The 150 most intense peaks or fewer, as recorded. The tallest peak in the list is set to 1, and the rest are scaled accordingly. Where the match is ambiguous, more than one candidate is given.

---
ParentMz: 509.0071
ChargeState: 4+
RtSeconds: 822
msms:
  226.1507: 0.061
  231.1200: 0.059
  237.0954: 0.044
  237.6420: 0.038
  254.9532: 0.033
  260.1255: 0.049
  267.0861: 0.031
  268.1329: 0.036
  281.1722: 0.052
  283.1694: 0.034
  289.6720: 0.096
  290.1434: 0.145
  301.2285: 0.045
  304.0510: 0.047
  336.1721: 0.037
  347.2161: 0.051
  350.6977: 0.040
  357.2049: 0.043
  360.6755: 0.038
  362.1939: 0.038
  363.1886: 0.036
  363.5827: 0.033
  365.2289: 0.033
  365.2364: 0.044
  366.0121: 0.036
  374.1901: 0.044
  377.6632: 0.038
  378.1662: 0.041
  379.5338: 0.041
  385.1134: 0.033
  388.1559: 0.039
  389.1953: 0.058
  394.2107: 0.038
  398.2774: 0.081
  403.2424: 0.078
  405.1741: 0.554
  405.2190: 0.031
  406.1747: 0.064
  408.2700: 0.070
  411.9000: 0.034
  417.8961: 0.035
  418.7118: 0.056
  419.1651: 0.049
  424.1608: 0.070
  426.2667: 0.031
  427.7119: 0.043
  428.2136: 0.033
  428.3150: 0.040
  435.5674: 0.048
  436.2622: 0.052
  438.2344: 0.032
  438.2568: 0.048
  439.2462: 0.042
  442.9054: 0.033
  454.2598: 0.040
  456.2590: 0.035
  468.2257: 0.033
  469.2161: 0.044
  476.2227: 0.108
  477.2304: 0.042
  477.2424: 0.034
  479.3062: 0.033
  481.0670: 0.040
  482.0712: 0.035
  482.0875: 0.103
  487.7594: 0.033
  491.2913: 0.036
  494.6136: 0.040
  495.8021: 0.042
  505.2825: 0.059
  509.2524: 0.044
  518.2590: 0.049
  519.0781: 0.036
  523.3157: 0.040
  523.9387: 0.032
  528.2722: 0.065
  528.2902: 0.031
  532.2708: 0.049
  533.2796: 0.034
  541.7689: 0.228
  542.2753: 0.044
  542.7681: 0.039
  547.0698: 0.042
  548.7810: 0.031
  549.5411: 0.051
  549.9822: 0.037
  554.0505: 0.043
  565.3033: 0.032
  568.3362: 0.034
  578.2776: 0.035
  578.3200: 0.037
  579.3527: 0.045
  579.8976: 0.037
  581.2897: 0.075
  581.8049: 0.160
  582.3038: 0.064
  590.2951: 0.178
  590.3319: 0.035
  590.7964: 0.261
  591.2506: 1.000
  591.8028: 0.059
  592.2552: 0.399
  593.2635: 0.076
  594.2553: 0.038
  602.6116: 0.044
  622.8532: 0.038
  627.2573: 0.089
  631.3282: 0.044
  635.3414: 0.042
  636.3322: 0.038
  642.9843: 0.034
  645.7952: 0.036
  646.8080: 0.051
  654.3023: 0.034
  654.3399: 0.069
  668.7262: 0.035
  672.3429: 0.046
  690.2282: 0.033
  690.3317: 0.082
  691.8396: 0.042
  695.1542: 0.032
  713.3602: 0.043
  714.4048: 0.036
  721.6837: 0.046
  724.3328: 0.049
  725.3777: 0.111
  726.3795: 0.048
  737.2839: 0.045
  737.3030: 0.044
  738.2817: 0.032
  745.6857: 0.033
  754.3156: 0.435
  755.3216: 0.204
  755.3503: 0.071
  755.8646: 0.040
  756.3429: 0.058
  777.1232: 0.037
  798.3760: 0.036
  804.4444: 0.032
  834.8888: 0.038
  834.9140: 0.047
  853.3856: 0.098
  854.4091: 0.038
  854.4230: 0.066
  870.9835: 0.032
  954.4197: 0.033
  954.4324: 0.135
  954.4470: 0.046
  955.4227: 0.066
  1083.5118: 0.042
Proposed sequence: VKHASMAEPKTVYWDRD
P(correct): 99%
Modifications: none; Bond coverage: 14 of 16; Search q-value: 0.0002; Species: Mus musculus; Precursor neutral mass: 2031.999 Da; Stretches of unproven order: V1-K2, R16-D17
Peak assignments:
290.1434: y2
347.2161: b3-18
363.1886: b7(2+)
365.2364: b3
377.6632: y5(2+)
394.2107: b11(3+)
405.1741: y3
406.1747: y3+i
408.2700: a4
418.7118: b8-18(2+)
427.7119: b8(2+)
428.2136: b8(2+)+i
436.2622: b4
505.2825: b5-18
541.7689: y8(2+)
542.2753: y8(2+)+i
581.2897: y9-18(2+)
581.8049: b11-18(2+)
582.3038: b11-18(2+)+i
590.2951: y9(2+)
591.2506: y4
592.2552: y4+i
593.2635: y4+2i
602.6116: y15(3+)
631.3282: b12-18(2+)
636.3322: b6-18
654.3399: b6
690.3317: y11(2+)
713.3602: b13-17(2+)
725.3777: b7
726.3795: b7+i
737.2839: y5-17
738.2817: y5-17+i
754.3156: y5
755.3216: y5+i
755.8646: y12(2+)
834.8888: y14(2+)
853.3856: y6
854.4230: b8
954.4324: y7

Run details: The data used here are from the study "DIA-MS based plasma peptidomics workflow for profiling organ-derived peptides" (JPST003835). This sample is of Mus musculus origin. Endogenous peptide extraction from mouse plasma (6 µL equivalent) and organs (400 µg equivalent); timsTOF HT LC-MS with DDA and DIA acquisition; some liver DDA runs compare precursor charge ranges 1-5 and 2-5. The sample: material: kidney; extract: endogenous peptide extract. Sample preparation did not include digestion with a protease. MS instrument: timsTOF HT.